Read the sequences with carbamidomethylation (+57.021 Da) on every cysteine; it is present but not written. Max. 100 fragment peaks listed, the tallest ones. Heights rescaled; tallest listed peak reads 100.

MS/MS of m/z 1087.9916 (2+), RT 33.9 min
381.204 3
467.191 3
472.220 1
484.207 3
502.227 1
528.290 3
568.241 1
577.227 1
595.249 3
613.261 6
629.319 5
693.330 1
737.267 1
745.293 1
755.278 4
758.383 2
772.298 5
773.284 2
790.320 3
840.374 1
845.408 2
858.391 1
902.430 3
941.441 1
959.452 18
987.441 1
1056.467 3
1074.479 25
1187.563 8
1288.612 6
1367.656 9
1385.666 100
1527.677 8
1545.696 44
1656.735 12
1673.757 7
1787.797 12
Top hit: GTGTANQCPTIDGGSETFSFK
Estimated confidence: confident
Chemical formula: C91H139N25O35S
Matched intensity: 87%
Backbone bonds with an ion: 10 of 20
Precursor neutral mass: 2173.969 Da
Order not shown by the fragments: G1-A5, S15-K21
Interpreted peaks: 1385.666: y13; 1545.696: y14; 1074.479: y10; 959.452: y9; 1787.797: y16; 1656.735: y15-NH3; 1367.656: y13-H2O; 1527.677: y14-H2O; 1187.563: y11; 1673.757: y15; 1288.612: y12; 613.261: b7-NH3; 790.320: b8; 1056.467: y10-H2O; 902.430: y8; 845.408: y7; 773.284: b8-NH3; 941.441: y9-H2O; 502.227: b6; 693.330: y13²⁺

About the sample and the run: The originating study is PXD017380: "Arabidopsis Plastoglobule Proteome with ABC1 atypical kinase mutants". The origin of the sample is Arabidopsis thaliana. The sample: strain: Col-0; time: 2.5 weeks growth; medium: soil, 16 hour photoperiod. Digested with trypsin. The peptides were measured on Q Exactive.